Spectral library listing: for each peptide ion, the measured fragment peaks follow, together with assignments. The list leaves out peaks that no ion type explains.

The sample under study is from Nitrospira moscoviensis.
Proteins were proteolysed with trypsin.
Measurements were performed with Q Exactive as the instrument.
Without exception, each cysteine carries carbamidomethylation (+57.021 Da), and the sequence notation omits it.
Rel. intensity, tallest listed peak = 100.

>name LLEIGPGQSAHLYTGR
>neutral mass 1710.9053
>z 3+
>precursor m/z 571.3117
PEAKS
127.087 (15) = int(GP-CO)
136.076 (57) = imm. Y
143.118 (6) = int(IG-CO)
155.082 (13) = int(GP)
158.092 (7) = y1-NH3
171.113 (8) = int(IG)
175.119 (29) = y1
199.181 (100) = a2
212.103 (6) = int(GPG)
215.140 (53) = int(LE-CO)
225.124 (9) = int(LE-H2O)
227.176 (56) = b2
232.141 (13) = y2
243.134 (30) = int(LE)
283.141 (15) = int(PGQ)
300.156 (6) = int(EIG)
340.162 (9) = int(GPGQ)
356.219 (16) = b3
409.222 (6) = y7^2
496.254 (25) = y4
545.276 (8) = y10^2
585.290 (8) = y11-NH3^2
593.803 (21) = y11^2
609.337 (24) = y5
613.806 (5) = y12-NH3^2
622.315 (20) = y12^2
746.397 (25) = y6
817.430 (17) = y7
904.464 (28) = y8
1032.516 (5) = y9
1089.544 (12) = y10
Match probability: 99%

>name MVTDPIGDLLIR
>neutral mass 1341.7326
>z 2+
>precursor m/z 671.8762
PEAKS
104.054 (21) = imm. M
173.129 (2) = int(VT-CO)
175.119 (21) = y1
183.114 (3) = int(VT-H2O)
183.150 (19) = int(PI-CO)
189.087 (5) = int(TD-CO)
201.124 (5) = int(VT)
203.122 (100) = a2
211.144 (7) = int(PI)
217.082 (10) = int(TD)
231.117 (33) = b2
271.177 (3) = y2-NH3
286.139 (2) = int(IGD)
288.204 (4) = y2
298.141 (3) = int(VTD-H2O)
316.151 (2) = int(VTD)
326.171 (5) = int(DPI)
332.164 (5) = b3
383.193 (4) = int(DPIG)
399.225 (2) = int(IGDL)
401.287 (3) = y3
429.182 (2) = b4-H2O
447.193 (2) = b4
448.783 (11) = y8^2
496.278 (2) = int(PIGDL)
514.372 (20) = y4
609.361 (3) = int(PIGDLL)
629.397 (3) = y5
686.421 (24) = y6
799.510 (9) = y7
878.550 (2) = y8-H2O
879.536 (2) = y8-NH3
896.558 (71) = y8
1011.587 (7) = y9
1112.634 (15) = y10
Match probability: 99%

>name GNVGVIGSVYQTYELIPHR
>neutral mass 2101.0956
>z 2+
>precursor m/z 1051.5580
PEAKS
157.097 (7) = int(VG)
172.072 (23) = b2
175.119 (35) = y1
183.150 (5) = int(IP-CO)
186.124 (3) = int(NV-CO)
211.145 (6) = int(IP)
214.119 (4) = int(NV)
235.119 (6) = int(PH)
243.145 (5) = a3
256.167 (5) = int(VGV)
270.183 (4) = int(GVI)
271.141 (13) = b3
300.165 (6) = a4
311.136 (32) = b4-NH3
328.162 (29) = b4
392.206 (12) = y3-NH3
399.237 (16) = a5
409.231 (100) = y3
410.206 (20) = b5-NH3
427.232 (26) = b5
522.313 (15) = y4
523.293 (11) = b6-NH3
540.319 (4) = b6
580.309 (4) = b7-NH3
635.397 (14) = y5
764.448 (8) = y6
765.434 (4) = b9-H2O
927.510 (12) = y7
1028.562 (16) = y8
1139.598 (5) = y9-NH3
1156.612 (15) = y9
1319.677 (32) = y10
1418.739 (13) = y11
1505.769 (14) = y12
1545.783 (6) = y13-NH3
1562.801 (62) = y13
1675.883 (37) = y14
Match probability: 98%